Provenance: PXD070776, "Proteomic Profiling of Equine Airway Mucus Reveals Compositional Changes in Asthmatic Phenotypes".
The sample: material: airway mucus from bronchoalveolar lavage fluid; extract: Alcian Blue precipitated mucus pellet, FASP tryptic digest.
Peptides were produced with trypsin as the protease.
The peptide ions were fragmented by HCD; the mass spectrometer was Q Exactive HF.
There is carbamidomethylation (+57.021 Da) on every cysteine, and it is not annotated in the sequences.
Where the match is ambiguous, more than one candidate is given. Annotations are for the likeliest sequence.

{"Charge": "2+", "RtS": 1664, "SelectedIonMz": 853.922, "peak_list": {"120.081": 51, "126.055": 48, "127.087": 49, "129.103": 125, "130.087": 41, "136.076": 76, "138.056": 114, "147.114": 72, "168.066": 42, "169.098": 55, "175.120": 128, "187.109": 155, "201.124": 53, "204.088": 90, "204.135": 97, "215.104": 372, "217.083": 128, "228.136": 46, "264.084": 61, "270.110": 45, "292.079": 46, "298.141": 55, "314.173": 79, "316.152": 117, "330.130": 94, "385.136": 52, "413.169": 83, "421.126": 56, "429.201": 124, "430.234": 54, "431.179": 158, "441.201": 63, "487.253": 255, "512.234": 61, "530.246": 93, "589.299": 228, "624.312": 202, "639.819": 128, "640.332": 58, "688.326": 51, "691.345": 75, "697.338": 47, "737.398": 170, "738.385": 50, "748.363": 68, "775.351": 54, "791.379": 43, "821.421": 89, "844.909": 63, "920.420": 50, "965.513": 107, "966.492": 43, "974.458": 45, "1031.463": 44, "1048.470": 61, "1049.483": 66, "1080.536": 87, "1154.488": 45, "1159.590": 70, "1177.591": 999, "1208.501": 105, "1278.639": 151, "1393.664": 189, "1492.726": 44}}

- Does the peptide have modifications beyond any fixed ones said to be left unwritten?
  No modification to report.

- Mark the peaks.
  1177.59 y11 | 215.10 b2 | 487.25 y5 | 589.30 y11++ | 624.31 y6 | 1393.66 y13 | 737.40 y7 | 431.18 int. DVDT | 187.11 a2 | 1278.64 y12 | 639.82 y12++ | 217.08 int. DT | 129.10 y1-H2O | 429.20 b4 | 316.15 y3-NH3 | 965.51 y9 | 204.14 y2 | 330.13 int. DVD | 530.25 b5 | 1080.54 y10 | 314.17 b3 | 691.35 int. PDIDIH | 147.11 y1 | 1159.59 y11-H2O | 441.20 int. PDID | 844.91 prec-H2O++ | 512.23 b5-H2O | 430.23 y4 | 688.33 y13-H2O++ | 697.34 y13++ | 1492.73 y14 | 130.09 y1-NH3

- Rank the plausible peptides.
  VDVDTPDIDIHGPEGK [99%]